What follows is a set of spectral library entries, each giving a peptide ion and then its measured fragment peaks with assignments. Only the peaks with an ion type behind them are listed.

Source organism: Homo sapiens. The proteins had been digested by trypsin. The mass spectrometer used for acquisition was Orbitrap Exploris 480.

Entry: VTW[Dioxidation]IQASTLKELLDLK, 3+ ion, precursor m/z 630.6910
101.07  13 <imm Q>
102.05  8 <imm E>
129.10  66 <y1-H2O>
130.09  18 <y1-NH3>
147.11  63 <y1>
173.13  86 <a2>
183.11  19 <b2-H2O>
200.10  9 <int. QA>
201.12  44 <b2>
242.15  17 <int. IQ>
242.19  13 <y2-H2O>
260.20  100 <y2>
292.13  7 <int. TW[Dioxidation]-CO>
302.11  7 <int. TW[Dioxidation]-H2O>
304.16  35 <int. W[Dioxidation]I-CO>
313.19  6 <int. IQA>
320.12  65 <int. TW[Dioxidation]>
332.16  13 <int. W[Dioxidation]I>
375.22  15 <y3>
401.18  29 <b3-H2O>
419.19  15 <b3>
433.21  14 <int. TW[Dioxidation]I>
460.22  10 <int. W[Dioxidation]IQ>
488.31  12 <y4>
532.28  5 <b4>
580.35  9 <y10²⁺>
601.39  13 <y5>
615.87  14 <y11²⁺>
670.89  21 <y12-H2O²⁺>
671.39  42 <y12-NH3²⁺>
679.89  23 <y12²⁺>
712.42  14 <y6-H2O>
730.43  24 <y6>
736.44  38 <y13²⁺>
836.97  11 <y14-NH3²⁺>
845.47  20 <y14²⁺>
858.53  28 <y7>
872.47  4 <b15²⁺>
887.49  9 <y15-NH3²⁺>
896.00  37 <y15²⁺>
1072.68  17 <y9>
1159.69  41 <y10>
1230.73  50 <y11>
1341.78  14 <y12-NH3>
1358.79  20 <y12>
1471.87  6 <y13>
Match probability: 90%